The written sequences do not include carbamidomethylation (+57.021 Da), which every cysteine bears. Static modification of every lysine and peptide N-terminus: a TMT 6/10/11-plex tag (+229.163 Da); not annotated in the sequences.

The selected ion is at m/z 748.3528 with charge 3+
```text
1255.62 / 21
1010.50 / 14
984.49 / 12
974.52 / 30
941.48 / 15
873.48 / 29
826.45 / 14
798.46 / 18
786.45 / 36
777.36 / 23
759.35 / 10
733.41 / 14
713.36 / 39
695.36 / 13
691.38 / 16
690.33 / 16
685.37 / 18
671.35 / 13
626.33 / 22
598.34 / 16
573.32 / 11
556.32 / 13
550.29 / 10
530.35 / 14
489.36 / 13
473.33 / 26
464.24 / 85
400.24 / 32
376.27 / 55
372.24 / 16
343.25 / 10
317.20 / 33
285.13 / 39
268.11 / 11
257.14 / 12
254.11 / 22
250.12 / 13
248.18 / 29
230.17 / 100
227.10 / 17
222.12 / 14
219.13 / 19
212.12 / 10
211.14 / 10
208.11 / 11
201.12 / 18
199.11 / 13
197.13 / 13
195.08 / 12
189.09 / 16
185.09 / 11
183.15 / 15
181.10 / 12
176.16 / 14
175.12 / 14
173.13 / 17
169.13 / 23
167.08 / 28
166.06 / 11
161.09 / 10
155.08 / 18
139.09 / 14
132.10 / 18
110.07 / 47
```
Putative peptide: SM(+15.99)PESLDS(+79.97)PTSGRPGVTSL (confidence 0.98)
Formula: C87[13C]4H153N23[15N]O37PS | Error: -1.1 ppm | Bonds covered: 10 of 18 | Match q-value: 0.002 | Source protein: PDZ and LIM domain protein 5 (PDLIM5, Q96HC4) | Location: 325-343 | Species: Homo sapiens | Observed mass: 2242.037 Da
Fragment matches:
132.10 → y1
201.12 → y2-18
219.13 → y2
230.17 → cleaved tag
317.20 → b1
400.24 → b2-64
464.24 → b2
573.32 → y6
626.33 → b4-64
690.33 → b4
713.36 → b5-64
759.35 → b5-18
777.36 → b5
786.45 → y8
826.45 → b6-64
873.48 → y9
974.52 → y10
1255.62 → y13-98

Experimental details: The sample comes from Homo sapiens. Conditions of this sample: strain: KKU-100; material: biliary tract cancer cells; extract: IMAC phosphopeptide enrichment. Proteins were cut into peptides with trypsin. The instrument in this experiment was Q Exactive.